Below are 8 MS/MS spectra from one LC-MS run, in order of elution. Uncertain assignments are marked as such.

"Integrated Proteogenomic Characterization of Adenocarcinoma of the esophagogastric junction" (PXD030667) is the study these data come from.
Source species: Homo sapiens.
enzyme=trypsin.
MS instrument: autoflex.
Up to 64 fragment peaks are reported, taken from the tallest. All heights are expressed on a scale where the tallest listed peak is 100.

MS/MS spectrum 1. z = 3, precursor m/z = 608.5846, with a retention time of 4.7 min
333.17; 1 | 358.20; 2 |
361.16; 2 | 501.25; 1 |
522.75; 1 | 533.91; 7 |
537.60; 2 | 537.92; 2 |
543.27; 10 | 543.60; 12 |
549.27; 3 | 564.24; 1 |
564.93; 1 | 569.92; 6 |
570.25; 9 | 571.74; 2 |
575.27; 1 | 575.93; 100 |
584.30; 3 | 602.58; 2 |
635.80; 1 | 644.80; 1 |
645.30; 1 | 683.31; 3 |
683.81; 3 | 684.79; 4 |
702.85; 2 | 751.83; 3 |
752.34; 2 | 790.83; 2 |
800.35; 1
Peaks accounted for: {"358.20": "y_3 +PNK", "584.30": "y_5 +PE", "575.27": "y_10²⁺", "683.31": "y_12²⁺ +SE", "751.83": "y_13²⁺ +H", "533.91": "y_14³⁺ +P", "702.85": "y_13-H3PO4²⁺", "361.16": "b_4-H3PO4", "571.74": "b_11-H3PO4²⁺", "684.79": "b_13-H3PO4²⁺", "575.93": "precursor-H3PO4³⁺", "602.58": "precursor-H2O³⁺", "683.81": "y_12²⁺ iso1"}
Match: GS[Phospho]PHSEGGKRS[Phospho]PEPNK 0.85
Modified residues: phosphorylation on S2 and phosphorylation on S11
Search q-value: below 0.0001
Residues whose order the peaks leave open: G1-S2, S5-E6, G7-S11, P12-E13, P14-K16

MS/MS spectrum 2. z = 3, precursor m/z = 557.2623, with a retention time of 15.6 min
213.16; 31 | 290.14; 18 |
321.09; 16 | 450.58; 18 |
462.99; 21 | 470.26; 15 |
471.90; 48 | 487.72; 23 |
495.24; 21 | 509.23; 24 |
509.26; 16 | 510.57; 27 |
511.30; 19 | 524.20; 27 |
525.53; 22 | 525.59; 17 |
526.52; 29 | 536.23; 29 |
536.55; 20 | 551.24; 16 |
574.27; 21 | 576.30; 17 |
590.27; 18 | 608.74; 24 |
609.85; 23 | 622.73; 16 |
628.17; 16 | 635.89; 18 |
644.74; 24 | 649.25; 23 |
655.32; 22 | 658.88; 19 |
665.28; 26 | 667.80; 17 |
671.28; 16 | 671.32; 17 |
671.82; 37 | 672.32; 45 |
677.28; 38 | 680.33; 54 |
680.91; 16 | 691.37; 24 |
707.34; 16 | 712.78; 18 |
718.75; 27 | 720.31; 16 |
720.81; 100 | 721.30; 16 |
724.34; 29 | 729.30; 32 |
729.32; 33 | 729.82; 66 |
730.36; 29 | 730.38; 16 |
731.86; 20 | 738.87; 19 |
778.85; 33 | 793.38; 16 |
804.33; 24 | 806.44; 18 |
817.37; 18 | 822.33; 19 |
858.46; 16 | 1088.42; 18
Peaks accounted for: {"822.33": "y_7", "608.74": "y_10²⁺ +EQH", "665.28": "y_11²⁺ +I", "729.32": "y_12²⁺ +Q", "778.85": "y_13²⁺ +V", "213.16": "b_2 +IV", "509.26": "y_4-H3PO4", "724.34": "y_7-H3PO4", "804.33": "y_7-H2O", "495.24": "y_9-H3PO4²⁺", "680.33": "y_12-H3PO4²⁺", "720.31": "y_12-H2O²⁺", "720.81": "y_12-NH3²⁺"}
Match: IVQIEQHSGAS[Phospho]QHR 0.60 / IVQIEQHS[Phospho]GASQHR 0.40

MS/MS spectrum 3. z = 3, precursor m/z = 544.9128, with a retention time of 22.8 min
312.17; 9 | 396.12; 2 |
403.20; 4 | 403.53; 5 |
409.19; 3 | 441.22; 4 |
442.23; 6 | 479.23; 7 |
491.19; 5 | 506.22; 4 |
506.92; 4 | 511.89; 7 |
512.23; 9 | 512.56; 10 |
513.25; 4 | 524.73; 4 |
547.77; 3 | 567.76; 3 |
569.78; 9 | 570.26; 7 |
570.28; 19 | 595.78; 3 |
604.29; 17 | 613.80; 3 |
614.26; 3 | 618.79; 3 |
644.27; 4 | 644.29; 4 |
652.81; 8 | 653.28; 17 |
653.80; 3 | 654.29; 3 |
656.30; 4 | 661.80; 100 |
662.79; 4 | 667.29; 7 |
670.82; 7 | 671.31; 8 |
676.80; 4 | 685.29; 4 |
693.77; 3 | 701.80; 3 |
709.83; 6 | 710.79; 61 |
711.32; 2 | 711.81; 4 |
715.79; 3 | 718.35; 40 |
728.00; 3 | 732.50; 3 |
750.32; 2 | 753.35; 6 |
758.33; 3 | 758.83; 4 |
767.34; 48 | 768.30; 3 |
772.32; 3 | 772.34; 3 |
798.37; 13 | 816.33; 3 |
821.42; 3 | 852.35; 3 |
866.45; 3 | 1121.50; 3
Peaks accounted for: {"312.17": "y_2 +HR", "570.26": "y_4 +EE", "685.29": "y_5 +D", "798.37": "y_6 +L", "569.78": "y_9²⁺ +PSR", "653.28": "y_10²⁺ +S[Phospho]", "710.79": "y_11²⁺ +D", "767.34": "y_12²⁺ +L", "511.89": "y_12³⁺", "604.29": "y_10-H3PO4²⁺", "644.27": "y_10-H2O²⁺", "661.80": "y_11-H3PO4²⁺", "718.35": "y_12-H3PO4²⁺", "758.33": "y_12-H2O²⁺", "547.77": "b_10-H3PO4²⁺", "396.12": "LDS[Phospho] internal", "512.23": "y_12³⁺ iso1", "512.56": "y_12³⁺ iso2", "758.83": "y_12-H2O²⁺ iso1"}
Match: VLDS[Phospho]PSRLDEEHR 0.99
Modified residues: phosphorylation on S4
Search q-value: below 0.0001
Residues whose order the peaks leave open: P5-R7, H12-R13

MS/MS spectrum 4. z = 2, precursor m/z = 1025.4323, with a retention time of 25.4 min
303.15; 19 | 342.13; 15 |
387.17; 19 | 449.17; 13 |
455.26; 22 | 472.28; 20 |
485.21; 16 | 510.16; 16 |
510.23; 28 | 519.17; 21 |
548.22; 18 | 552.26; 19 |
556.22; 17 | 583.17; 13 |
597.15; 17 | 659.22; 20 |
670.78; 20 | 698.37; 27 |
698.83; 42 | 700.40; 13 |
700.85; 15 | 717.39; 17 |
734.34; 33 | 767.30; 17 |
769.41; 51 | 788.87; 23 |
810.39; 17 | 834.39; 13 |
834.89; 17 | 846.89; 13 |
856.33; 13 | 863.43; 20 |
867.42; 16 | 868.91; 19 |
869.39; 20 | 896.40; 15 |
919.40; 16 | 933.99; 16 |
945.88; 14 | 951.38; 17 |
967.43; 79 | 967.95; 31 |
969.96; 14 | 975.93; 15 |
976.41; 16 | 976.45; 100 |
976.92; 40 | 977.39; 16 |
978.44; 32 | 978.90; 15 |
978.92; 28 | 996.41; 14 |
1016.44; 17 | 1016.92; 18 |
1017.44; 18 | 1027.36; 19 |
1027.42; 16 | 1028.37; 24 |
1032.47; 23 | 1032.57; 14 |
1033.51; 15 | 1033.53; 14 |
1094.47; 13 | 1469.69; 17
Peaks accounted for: {"472.28": "y_4", "698.37": "y_6 +PE", "769.41": "y_7 +A", "698.83": "y_13²⁺", "834.39": "y_16²⁺ +AEA", "583.17": "b_6", "867.42": "y_8-NH3", "868.91": "y_17-H3PO4²⁺", "976.45": "precursor-H3PO4²⁺", "1016.44": "precursor-H2O²⁺", "1016.92": "precursor-NH3²⁺", "552.26": "PEPLD internal", "834.89": "y_16²⁺ iso1"}
Match: GASS[Phospho]AEAPDGDKDAPEPLDK 0.65 / GAS[Phospho]SAEAPDGDKDAPEPLDK 0.25

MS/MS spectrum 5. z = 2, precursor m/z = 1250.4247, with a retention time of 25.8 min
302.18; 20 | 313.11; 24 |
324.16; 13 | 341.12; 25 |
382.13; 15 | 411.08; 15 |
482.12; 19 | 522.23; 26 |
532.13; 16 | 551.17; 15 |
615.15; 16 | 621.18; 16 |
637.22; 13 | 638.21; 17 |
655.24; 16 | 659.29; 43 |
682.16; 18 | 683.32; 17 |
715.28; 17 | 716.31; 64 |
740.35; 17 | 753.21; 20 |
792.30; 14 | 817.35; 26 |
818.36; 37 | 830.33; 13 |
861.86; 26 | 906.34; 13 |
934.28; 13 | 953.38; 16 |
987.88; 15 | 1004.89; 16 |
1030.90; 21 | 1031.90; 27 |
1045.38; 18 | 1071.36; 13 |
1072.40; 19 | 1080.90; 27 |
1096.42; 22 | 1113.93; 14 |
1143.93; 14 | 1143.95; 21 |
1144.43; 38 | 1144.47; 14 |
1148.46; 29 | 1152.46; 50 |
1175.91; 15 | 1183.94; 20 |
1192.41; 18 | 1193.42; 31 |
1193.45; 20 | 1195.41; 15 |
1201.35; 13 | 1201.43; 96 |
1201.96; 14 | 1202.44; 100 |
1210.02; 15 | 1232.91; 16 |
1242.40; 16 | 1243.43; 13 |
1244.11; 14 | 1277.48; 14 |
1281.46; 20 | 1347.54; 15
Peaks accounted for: {"522.23": "y_4", "659.29": "y_5 +H", "716.31": "y_6 +G", "817.35": "y_7 +T", "1148.46": "y_10 +SED", "1277.48": "y_11 +E", "1045.38": "y_19²⁺", "411.08": "b_3 +NES[Phospho]", "313.11": "b_3-H3PO4", "682.16": "b_6-H3PO4", "753.21": "b_7-H3PO4", "1201.43": "precursor-H3PO4²⁺"}
Match: NES[Phospho]SDS[Phospho]ALGDSESEDTGHDMTR 0.45 / NES[Phospho]SDSALGDS[Phospho]ESEDTGHDMTR 0.20 / NES[Phospho]S[Phospho]DSALGDSESEDTGHDMTR 0.15

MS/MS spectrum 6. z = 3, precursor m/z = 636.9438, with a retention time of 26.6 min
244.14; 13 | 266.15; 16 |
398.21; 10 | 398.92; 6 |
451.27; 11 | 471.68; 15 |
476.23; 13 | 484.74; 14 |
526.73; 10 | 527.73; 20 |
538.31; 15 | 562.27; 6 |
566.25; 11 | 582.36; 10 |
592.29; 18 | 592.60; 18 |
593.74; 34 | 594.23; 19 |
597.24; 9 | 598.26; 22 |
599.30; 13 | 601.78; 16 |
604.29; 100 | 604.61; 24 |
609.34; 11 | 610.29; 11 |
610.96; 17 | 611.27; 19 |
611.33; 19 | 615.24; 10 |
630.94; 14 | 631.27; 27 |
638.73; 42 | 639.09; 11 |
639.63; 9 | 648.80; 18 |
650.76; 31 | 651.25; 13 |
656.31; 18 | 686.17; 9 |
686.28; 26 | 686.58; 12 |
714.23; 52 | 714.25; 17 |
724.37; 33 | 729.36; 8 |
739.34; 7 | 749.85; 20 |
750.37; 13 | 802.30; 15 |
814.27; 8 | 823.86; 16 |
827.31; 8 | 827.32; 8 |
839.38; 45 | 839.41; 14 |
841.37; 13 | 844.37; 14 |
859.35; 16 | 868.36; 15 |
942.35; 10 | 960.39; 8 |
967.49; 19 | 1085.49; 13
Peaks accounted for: {"451.27": "y_3 +YLR", "538.31": "y_4 +S", "609.34": "y_5 +A", "724.37": "y_6 +D", "839.38": "y_7 +D", "967.49": "y_8 +K", "749.85": "y_13²⁺", "244.14": "b_2 +SR", "714.25": "b_6", "827.32": "b_7 +L", "942.35": "b_8 +D", "471.68": "b_8²⁺", "650.76": "b_11²⁺ +KDD", "686.28": "b_12²⁺ +A", "729.36": "b_7-H3PO4", "844.37": "b_8-H3PO4", "526.73": "b_9-H2O²⁺", "601.78": "b_11-H3PO4²⁺", "859.35": "b_15-NH3²⁺", "604.29": "precursor-H3PO4³⁺", "630.94": "precursor-H2O³⁺", "631.27": "precursor-NH3³⁺"}
Match: SRS[Phospho]TSDLDKDDASYLR 0.50 / SRSTS[Phospho]DLDKDDASYLR 0.25 / SRST[Phospho]SDLDKDDASYLR 0.15 / S[Phospho]RSTSDLDKDDASYLR 0.05

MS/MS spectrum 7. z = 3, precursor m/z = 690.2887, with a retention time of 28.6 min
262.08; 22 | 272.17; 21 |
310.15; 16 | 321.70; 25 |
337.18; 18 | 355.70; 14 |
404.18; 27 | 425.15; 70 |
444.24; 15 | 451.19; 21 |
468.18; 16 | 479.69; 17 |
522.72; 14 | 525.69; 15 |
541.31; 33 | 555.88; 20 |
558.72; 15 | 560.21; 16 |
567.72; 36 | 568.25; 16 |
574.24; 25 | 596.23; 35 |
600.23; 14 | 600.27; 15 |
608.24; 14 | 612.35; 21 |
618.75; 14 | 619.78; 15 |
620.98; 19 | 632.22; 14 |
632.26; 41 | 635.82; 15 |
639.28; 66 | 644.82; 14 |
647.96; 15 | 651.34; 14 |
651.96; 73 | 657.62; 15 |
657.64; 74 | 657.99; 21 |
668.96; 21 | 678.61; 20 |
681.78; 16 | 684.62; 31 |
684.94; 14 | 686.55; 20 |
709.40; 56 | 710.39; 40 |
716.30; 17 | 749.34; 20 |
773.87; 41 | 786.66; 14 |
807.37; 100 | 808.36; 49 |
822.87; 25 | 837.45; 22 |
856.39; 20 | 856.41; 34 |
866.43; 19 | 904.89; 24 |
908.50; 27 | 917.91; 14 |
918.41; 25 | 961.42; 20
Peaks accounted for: {"639.28": "y_5", "807.37": "y_7 +PA", "404.18": "y_7²⁺", "822.87": "y_15²⁺", "961.42": "y_17²⁺ +NY", "262.08": "b_2 +M[Oxidation]N", "425.15": "b_3 +Y", "468.18": "b_7²⁺", "567.72": "b_9²⁺ +QA", "596.23": "b_10²⁺ +G", "541.31": "y_5-H3PO4", "612.35": "y_6-H3PO4", "709.40": "y_7-H3PO4", "837.45": "y_9-H3PO4", "918.41": "y_9-NH3", "908.50": "y_10-H3PO4", "773.87": "y_15-H3PO4²⁺", "558.72": "b_9-H2O²⁺", "657.64": "precursor-H3PO4³⁺", "668.96": "precursor-CH4SO³⁺", "684.62": "precursor-NH3³⁺", "337.18": "APAP internal"}
Match: M[Oxidation]NYMQNHQAGAPAPSLS[Phospho]R 0.50 / M[Oxidation]NYMQNHQAGAPAPS[Phospho]LSR 0.45

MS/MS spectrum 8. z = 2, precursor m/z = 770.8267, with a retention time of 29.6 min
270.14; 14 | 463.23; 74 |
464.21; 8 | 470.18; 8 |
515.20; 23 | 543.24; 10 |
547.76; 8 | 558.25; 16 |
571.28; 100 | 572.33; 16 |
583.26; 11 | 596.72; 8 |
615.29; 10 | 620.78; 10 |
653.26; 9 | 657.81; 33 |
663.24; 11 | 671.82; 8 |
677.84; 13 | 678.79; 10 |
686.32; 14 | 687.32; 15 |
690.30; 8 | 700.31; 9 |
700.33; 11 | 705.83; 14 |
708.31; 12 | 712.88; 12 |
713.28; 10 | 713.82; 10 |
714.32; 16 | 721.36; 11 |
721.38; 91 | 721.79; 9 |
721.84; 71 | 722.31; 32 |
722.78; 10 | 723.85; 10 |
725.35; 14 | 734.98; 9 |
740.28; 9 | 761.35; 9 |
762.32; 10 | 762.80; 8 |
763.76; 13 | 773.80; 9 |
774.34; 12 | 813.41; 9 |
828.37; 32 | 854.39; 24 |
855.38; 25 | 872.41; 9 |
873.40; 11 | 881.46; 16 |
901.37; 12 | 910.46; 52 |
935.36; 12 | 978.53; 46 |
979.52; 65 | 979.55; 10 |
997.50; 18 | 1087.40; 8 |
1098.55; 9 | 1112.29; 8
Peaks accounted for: {"571.28": "y_5", "700.33": "y_6 +E", "813.41": "y_7 +L", "910.46": "y_8 +P", "997.50": "y_9 +S", "1098.55": "y_10 +T", "872.41": "b_9-H3PO4", "721.84": "precursor-H3PO4²⁺", "762.32": "precursor-NH3²⁺"}
Match: TSSS[Phospho]TSPLEPPSDR 0.25 / TS[Phospho]SSTSPLEPPSDR 0.25 / TSS[Phospho]STSPLEPPSDR 0.20 / T[Phospho]SSSTSPLEPPSDR 0.10